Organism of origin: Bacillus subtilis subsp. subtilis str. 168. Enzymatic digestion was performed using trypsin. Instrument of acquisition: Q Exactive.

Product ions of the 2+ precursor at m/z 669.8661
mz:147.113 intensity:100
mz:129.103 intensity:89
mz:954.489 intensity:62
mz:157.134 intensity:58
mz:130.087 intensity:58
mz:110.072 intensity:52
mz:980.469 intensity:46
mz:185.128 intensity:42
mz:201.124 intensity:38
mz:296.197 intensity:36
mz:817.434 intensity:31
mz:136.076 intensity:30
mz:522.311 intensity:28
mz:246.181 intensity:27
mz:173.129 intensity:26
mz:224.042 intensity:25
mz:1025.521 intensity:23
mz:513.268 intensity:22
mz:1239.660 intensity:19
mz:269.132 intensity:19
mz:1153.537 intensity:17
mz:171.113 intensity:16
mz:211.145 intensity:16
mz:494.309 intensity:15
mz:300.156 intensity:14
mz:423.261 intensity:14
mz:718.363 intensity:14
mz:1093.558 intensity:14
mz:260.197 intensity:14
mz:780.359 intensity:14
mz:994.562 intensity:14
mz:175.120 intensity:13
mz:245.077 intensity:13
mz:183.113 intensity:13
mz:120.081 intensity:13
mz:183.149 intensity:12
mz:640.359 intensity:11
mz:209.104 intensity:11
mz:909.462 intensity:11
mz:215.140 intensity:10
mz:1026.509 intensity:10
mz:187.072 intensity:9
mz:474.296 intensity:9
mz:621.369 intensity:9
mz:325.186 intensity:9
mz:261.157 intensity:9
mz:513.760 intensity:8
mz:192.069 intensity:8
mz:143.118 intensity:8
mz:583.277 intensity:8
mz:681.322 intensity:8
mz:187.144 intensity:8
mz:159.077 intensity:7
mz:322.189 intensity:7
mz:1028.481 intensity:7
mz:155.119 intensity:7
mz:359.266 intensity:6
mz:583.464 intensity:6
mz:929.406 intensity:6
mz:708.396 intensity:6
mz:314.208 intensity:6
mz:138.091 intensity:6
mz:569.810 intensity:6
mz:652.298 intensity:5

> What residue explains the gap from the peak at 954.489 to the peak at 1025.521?
That is a gap of 71.032, so it matches alanine (A) (residue mass 71.037).

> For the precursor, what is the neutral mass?
1337.718 Da. Working: subtract the proton mass 1.00728 from the m/z, then multiply by 2.

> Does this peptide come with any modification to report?
No modification to report.

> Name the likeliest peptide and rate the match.
1. VTIAHVEDDIVK (high, 99%)

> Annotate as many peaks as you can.
147.11: y1 +K | 246.18: y2 +V | 359.27: y3 +I | 474.30: y4 +D | 718.36: y6 +ED | 817.43: y7 +V | 954.49: y8 +H | 1025.52: y9 +A | 513.27: y9 2+ | 569.81: y10 2+ +I | 1239.66: y11 +T | 201.12: b2 +VT | 314.21: b3 +I | 621.37: b6 +AHV | 980.47: b9 +EDD | 1093.56: b10 +I | 129.10: y1-H2O | 130.09: y1-NH3 | 183.11: b2-H2O | 296.20: b3-H2O | 173.13: a2 | 157.13: internal IA-CO | 185.13: internal IA | 187.14: internal TI-CO | 209.10: internal AH | 215.14: internal TI | 245.08: internal ED | 322.19: internal IAH | 110.07: immonium H

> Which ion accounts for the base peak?
m/z 147.113 corresponds to y1, i.e. the last residue (K), charge 1+.

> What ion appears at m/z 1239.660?
Identity of m/z 1239.660: y11 - the last 11 residues (TIAHVEDDIVK), charge 1+.

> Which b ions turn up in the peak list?
b2, b3, b6, b9 and b10.

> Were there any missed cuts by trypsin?
It has none.